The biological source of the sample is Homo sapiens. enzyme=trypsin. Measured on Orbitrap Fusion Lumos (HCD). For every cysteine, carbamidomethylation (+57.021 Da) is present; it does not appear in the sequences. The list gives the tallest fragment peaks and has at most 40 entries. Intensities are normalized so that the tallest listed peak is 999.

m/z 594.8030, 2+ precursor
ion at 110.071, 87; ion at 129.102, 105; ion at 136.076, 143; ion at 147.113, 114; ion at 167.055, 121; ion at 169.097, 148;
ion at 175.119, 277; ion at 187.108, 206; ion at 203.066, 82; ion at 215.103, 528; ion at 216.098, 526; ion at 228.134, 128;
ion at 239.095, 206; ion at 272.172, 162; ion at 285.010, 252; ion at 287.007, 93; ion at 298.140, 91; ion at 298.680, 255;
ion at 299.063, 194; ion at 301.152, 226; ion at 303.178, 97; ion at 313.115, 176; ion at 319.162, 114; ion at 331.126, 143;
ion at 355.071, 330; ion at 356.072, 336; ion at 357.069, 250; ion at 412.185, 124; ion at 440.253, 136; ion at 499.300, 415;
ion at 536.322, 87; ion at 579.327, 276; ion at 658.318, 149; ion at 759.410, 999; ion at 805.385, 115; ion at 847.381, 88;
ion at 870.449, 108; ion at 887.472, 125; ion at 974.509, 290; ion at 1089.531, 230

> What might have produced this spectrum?
VDSQYPPVQR 0.99

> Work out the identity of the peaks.
y(1) = 175.12, y(2) = 303.18, y(4) = 499.30, y(5) 2+ = 298.68, y(6) = 759.41, y(7) = 887.47, y(8) = 974.51, y(9) = 1089.53, b(2) = 215.10, y(5)-NH3 = 579.33, y(7)-NH3 = 870.45, b(4)-H2O = 412.19, a(2) = 187.11, internal-DS = 203.07, internal-SQ = 216.10, internal-VQ = 228.13, internal-DSQ-H2O = 313.12, internal-DSQ = 331.13, imm. Y = 136.08

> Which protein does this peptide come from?
Nuclear pore complex protein Nup153 (NUP153, P49790), residues 357 to 366.